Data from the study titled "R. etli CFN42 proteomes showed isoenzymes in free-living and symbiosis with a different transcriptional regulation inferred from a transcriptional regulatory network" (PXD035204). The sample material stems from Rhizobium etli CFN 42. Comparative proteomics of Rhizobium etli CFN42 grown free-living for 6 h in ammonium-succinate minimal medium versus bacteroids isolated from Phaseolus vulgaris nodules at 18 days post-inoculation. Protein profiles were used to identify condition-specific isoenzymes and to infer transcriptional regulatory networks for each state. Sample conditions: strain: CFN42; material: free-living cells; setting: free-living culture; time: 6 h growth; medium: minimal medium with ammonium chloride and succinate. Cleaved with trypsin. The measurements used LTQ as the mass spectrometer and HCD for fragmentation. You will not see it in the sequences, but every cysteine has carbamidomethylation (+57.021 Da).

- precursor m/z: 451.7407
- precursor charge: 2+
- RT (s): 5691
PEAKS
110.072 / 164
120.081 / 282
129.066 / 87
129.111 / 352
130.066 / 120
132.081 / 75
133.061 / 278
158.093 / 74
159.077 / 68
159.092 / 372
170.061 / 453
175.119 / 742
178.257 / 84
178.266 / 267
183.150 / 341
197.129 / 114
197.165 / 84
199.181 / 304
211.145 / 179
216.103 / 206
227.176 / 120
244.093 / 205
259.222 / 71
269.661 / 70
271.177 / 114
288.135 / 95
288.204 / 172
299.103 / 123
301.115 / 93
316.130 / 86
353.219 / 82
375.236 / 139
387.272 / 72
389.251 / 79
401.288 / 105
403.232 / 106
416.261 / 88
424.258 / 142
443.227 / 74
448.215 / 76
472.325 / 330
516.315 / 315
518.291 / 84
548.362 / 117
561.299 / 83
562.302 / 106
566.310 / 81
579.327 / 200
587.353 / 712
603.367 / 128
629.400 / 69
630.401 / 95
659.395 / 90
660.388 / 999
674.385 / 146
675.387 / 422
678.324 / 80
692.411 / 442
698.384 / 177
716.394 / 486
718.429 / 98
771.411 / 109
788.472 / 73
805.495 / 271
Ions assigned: 158.093 is y1-NH3, 159.092 is W immonium, 175.119 is y1, 288.135 is a2, 316.130 is b2, 403.232 is y3, 443.227 is precursor-NH3(2+), 516.315 is y4, 587.353 is y5, 698.384 is y6-H2O, 716.394 is y6
Rank 1: WEALLDR (strong)
Mods: none | Molecular formula: C41H63N11O12 | Cleavages seen: 5 of 6 | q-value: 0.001 | Taxon: Rhizobium etli | Stretches of unproven order: L5-D6
Apparently also in the isolation window: DQGMAILR (2+), giving 244.093 is b2, 288.204 is y2, 301.115 is b3, 401.288 is y3, 472.325 is y4, 603.367 is y5, 660.388 is y6